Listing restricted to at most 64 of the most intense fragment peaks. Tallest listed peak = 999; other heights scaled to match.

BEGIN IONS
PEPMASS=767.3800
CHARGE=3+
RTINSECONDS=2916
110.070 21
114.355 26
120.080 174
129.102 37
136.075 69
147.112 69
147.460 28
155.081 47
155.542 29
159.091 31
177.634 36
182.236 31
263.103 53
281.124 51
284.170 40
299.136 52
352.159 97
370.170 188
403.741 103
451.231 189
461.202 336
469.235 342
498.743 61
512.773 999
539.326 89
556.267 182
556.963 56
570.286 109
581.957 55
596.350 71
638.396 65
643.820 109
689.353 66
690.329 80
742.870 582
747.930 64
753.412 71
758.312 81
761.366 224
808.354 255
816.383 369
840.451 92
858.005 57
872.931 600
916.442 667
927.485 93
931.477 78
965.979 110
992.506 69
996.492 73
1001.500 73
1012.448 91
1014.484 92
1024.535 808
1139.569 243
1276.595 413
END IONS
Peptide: GPGSAVSPYPTFN[Deamidated]PSSDVAALHK
Assignment confidence: fairly confident
Molecular formula: C103H154N26O34
Calculated mass: 2299.1121 Da
Intensity explained: 84%
Bonds covered: 16 of 22
Protein: Annexin A1 (ANXA1, P04083)
Measured neutral mass: 2299.118 Da
Residues the ladder does not order: G1-P2, G3-S4, P8-Y9, P10-T11, A19-L21
Marked peaks: immonium H = 110.070, immonium F = 120.080, y1-H2O+ = 129.102, immonium Y = 136.075, y1+ = 147.112, b2+ = 155.081, FN[Deamidated] internal = 263.103, b4-H2O+ = 281.124, y2+ = 284.170, b4+ = 299.136, b5-H2O+ = 352.159, b5+ = 370.170, b6-H2O+ = 451.231, PTFN[Deamidated] internal = 461.202, b6+ = 469.235, y10++ = 512.773, y5+ = 539.326, b7+ = 556.267, y11++ = 570.286, y6+ = 638.396, y12++ = 643.820, y14++ = 742.870, y7+ = 753.412, p-H2O+++ = 761.366, b9+ = 816.383, y8+ = 840.451, y16++ = 872.931, y17++ = 916.442, y9+ = 927.485, y18++ = 965.979, y19++ = 1001.500, b11+ = 1014.484, y10+ = 1024.535, y11+ = 1139.569, b13+ = 1276.595

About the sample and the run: organism=Homo sapiens. The fragments were produced by HCD.